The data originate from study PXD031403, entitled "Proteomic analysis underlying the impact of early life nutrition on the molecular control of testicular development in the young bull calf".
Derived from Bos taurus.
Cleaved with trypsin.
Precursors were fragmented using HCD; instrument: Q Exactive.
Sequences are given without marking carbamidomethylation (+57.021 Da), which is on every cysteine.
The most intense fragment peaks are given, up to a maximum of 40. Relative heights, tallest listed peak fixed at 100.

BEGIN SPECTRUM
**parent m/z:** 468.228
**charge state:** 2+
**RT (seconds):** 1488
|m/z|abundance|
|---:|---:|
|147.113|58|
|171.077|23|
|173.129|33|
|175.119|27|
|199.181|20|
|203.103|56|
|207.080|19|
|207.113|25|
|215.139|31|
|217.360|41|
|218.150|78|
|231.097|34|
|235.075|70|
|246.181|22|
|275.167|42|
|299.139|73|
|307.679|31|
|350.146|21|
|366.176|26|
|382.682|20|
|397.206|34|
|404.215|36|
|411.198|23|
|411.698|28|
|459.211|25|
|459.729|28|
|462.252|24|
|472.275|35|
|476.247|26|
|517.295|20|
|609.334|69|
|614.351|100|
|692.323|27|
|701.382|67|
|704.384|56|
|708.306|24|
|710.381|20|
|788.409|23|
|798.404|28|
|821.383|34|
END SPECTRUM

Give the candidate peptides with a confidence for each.
M[+15.9949]SSPLADAK (prob. 99%)

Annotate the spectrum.
y1 at 147.113, y2 at 218.150, y4 at 404.215, y5 at 517.295, y6 at 614.351, y6++ at 307.679, y7 at 701.382, y8 at 788.409, b2 at 235.075, b2-CH4SO at 171.077, a2 at 207.080, int(PLAD) at 397.206

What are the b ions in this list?
b2.

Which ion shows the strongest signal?
The peak at m/z 614.351 belongs to y6, i.e. the last 6 residues (PLADAK), charge 1+.